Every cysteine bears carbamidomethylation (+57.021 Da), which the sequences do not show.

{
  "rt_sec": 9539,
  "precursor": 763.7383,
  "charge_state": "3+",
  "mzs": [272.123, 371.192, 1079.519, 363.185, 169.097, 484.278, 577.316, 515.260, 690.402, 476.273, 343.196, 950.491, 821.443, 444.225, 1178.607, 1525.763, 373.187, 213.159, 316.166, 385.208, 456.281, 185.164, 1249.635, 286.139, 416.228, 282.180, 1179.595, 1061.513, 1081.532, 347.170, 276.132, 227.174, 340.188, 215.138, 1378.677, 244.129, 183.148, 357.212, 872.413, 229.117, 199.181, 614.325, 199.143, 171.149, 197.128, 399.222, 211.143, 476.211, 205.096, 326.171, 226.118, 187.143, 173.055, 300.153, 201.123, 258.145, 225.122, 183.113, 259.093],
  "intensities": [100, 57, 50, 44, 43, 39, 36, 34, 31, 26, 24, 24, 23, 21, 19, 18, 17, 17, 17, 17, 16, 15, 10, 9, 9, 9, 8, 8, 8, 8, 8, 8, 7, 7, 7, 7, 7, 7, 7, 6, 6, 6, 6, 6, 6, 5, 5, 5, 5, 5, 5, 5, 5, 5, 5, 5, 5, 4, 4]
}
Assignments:
mz,ion
272.123,b3
371.192,b4
1079.519,y9
363.185,y3
169.097,int PA
484.278,b5
577.316,y5
515.260,int PAFGAA
690.402,y6
476.273,y4
343.196,a4
950.491,y8
821.443,y7
444.225,int PAFGA
1178.607,y10
373.187,int PAFG
213.159,int VI
316.166,int PAF
456.281,a5
185.164,int VI-CO
1249.635,y11
282.180,int LPA
1061.513,y9-H2O
347.170,int AFGA
276.132,int AFG
227.174,int IL
215.138,int LT
244.129,a3
183.148,int LP-CO
229.117,int VE
199.181,int IL-CO
199.143,int VV
171.149,int VV-CO
197.128,int LT-H2O
211.143,int LP
205.096,int FG
187.143,int LT-CO
173.055,b2
300.153,int AVE
201.123,int LS
258.145,y2-H2O
183.113,int LS-H2O
259.093,int EE
Potential peptides: {"GDVVILPAFGAAVEEMLTLSEK": "secure"}
Mods: none
Formula: C103H169N23O33S
Calculated mass: 2288.1974 Da
Precursor mass error: -1.9 ppm
Matched intensity: 86%
Bonds covered: 13 of 21

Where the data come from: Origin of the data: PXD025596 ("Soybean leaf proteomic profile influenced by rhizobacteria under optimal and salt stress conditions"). The analysed material came from Glycine max. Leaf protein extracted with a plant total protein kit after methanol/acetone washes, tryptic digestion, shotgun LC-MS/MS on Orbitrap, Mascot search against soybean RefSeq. The proteins had been digested by trypsin. MS used: Q Exactive HF.